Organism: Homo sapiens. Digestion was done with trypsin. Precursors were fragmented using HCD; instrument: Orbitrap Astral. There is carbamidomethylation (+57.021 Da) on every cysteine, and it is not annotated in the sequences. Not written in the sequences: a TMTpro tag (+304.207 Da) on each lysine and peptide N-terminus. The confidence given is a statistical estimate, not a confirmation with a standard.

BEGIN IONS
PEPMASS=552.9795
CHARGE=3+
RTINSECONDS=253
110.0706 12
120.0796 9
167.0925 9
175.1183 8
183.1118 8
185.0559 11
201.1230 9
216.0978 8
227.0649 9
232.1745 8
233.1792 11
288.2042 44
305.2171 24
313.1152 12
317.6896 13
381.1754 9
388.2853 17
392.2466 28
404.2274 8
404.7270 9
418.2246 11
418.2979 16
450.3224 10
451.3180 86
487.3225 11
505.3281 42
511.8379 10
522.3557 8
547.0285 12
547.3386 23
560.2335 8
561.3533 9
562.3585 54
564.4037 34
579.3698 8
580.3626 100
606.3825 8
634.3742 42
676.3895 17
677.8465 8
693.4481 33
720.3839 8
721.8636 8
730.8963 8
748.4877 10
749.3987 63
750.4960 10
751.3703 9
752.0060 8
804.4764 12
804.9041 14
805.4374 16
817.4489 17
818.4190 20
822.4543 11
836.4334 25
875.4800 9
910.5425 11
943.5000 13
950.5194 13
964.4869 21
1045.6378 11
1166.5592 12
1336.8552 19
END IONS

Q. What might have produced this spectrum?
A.
- SLEDSQIEK, 0.99

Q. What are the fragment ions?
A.
m/z 216.0978: internal-SQ
m/z 305.2171: cleaved tag
m/z 392.2466: b1
m/z 451.3180: y1
m/z 487.3225: b2-18
m/z 505.3281: b2
m/z 562.3585: y2-18
m/z 580.3626: y2
m/z 606.3825: a3
m/z 634.3742: b3
m/z 693.4481: y3
m/z 749.3987: b4
m/z 804.4764: y4-17
m/z 818.4190: b5-18
m/z 836.4334: b5
m/z 964.4869: b6

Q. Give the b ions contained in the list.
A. b1, b2, b3, b4, b5 and b6.

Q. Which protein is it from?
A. Cytochrome b-c1 complex subunit 1, mitochondrial (UQCRC1, P31930), residues 155 to 163.

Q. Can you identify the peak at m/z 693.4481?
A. m/z: 693.4481 | Ion: y3 | Description: the last 3 residues (IEK), charge 1+